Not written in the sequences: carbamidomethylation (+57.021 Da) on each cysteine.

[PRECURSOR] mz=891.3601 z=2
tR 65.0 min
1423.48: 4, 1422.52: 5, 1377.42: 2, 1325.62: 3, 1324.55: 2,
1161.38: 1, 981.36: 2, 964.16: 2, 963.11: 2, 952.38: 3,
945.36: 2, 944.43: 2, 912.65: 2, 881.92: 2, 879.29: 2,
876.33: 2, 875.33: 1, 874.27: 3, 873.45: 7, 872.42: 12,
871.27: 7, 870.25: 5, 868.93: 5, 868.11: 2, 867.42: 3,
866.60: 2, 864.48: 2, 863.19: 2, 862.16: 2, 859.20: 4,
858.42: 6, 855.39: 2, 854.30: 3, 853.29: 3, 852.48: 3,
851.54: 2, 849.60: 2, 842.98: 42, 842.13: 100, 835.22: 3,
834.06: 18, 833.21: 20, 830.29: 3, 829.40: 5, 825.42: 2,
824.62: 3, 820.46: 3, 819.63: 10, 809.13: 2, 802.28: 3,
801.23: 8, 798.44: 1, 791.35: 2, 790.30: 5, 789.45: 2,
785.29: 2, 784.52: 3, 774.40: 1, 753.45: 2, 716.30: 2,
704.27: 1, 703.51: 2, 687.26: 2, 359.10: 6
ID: EFGASECISPQDFS[Phospho]K (0.90)
Mods: phosphorylation on S14
Theoretical neutral mass: 1780.7015 Da
Share of listed intensity explained: 36%
Bonds covered: 1 of 14
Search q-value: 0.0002
Protein match: Alcohol dehydrogenase class-3 (Adh5, P28474)
Protein's organism: Mus musculus
Explained peaks: y6 (801.23), y5-NH3 (687.26), y7-H3PO4 (790.30), y7-H2O (870.25), y7-NH3 (871.27), precursor-H3PO4(2+) (842.13), y7-H3PO4+i (791.35), y6+i (802.28)

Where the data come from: Organism of origin: Mus musculus. The sample: material: hippocampus; time: 9 months of age; extract: TiO2-enriched phosphopeptides. Digest: trypsin. The mass spectrometer used was LTQ Orbitrap Elite, with CID as the fragmentation method. Fragment m/z values are accurate only to about 0.5.